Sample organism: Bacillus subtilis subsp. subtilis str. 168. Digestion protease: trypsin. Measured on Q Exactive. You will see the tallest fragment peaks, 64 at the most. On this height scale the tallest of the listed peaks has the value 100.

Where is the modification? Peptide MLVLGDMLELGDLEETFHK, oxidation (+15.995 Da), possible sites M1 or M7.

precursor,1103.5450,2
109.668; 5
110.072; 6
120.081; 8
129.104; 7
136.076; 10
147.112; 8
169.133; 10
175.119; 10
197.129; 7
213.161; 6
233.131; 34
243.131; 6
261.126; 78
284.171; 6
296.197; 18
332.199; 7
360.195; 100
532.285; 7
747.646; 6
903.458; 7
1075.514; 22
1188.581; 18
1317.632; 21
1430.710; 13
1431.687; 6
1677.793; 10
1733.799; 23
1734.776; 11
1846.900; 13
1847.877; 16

M1 is the site: M(+15.99)LVLGDMLELGDLEETFHK. Localization to M1 is in line with b2 at 261.126, b3 at 360.195 and y15 at 1733.799; localization to M7 is not.

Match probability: 99%
Assigned peaks: 147.11: y1, 284.17: y2, 532.29: y4, 903.46: y7, 1075.51: y9, 1317.63: y11, 1430.71: y12, 1733.80: y15, 1846.90: y16, 261.13: b2, 360.20: b3, 1188.58: b11, 129.10: y1-H2O, 197.13: b2-CH4SO, 296.20: b3-CH4SO, 233.13: a2, 332.20: a3, 213.16: LV internal, 243.13: LE internal, 110.07: immonium H, 120.08: immonium F